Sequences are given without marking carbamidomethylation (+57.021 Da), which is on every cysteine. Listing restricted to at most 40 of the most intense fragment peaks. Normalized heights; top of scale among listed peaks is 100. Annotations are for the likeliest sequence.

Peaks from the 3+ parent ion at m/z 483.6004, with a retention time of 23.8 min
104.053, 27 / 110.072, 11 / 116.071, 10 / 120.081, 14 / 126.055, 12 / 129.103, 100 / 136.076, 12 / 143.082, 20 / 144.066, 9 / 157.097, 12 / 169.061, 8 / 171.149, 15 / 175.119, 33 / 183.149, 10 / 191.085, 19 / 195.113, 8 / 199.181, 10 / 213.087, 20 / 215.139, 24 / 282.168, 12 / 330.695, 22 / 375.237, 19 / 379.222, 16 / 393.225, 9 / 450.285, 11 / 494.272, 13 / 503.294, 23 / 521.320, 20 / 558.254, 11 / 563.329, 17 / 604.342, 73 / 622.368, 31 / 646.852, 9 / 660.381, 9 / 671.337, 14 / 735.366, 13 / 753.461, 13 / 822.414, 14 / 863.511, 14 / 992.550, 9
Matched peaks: 129.103 (a1) | 622.368 (y5) | 521.320 (y4) | 863.511 (y8) | 120.081 (imm F) | 157.097 (b1) | 450.285 (y3) | 646.852 (y12^2) | 992.550 (y9)
Top hit: (+43.01)-IGDKEGALTAFRK (99%)
Formula: C63H105N19O20
Monoisotopic mass: 1447.7783 Da
Explained intensity: 30%
Bonds covered: 6 of 12
Observed mass: 1447.779 Da

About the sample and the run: Source organism: Homo sapiens. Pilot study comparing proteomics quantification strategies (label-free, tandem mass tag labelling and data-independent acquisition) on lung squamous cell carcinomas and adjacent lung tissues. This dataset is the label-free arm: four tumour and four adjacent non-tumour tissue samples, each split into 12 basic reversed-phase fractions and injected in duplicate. Conditions of this sample: material: lung tissue; clinical group: lung squamous cell carcinoma tumor; method: label-free LC-MS/MS, Q Exactive, basic reversed-phase fractionation; fraction: bRPLC fraction 06. Proteins were subjected to digestion with trypsin. The peptide ions were fragmented by HCD.